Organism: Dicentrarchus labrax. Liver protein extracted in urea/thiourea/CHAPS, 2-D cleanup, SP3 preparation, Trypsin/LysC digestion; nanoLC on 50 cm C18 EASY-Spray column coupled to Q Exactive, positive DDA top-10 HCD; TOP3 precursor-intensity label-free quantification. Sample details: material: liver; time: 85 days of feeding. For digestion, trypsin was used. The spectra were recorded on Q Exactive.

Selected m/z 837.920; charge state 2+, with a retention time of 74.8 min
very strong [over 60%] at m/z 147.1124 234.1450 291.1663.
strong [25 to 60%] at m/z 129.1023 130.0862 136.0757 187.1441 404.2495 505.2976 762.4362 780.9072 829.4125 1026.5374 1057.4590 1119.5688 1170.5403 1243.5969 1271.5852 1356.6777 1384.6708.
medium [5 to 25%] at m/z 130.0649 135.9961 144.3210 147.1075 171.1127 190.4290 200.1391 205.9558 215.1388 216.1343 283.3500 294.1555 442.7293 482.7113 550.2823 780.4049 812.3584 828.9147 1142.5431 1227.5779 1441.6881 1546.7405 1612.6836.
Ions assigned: 147.1124 is y1; 234.1450 is y2; 291.1663 is y3; 404.2495 is y4; 505.2976 is y5; 762.4362 is y8; 1026.5374 is y10; 780.4049 is y14^2; 812.3584 is b6; 1057.4590 is b9; 1170.5403 is b10; 1271.5852 is b11; 1384.6708 is b12; 1441.6881 is b13; 129.1023 is y1-H2O; 130.0862 is y1-NH3; 216.1343 is y2-H2O; 1142.5431 is a10; 1243.5969 is a11; 1356.6777 is a12; 828.9147 is p-H2O^2; 829.4125 is p-NH3^2; 171.1127 is internal GL; 187.1441 is internal LT-CO; 215.1388 is internal LT; 136.0757 is immonium Y
Likeliest peptide: DRETFYTSGLTLGSK
Certainty: high, 99%
Other possibilities: none close
Explained intensity: 78%
Bond coverage: 10 of 14
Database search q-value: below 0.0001
Measured neutral mass: 1673.825 Da
Order not fixed by the main ion series: R2-F5, S8-G9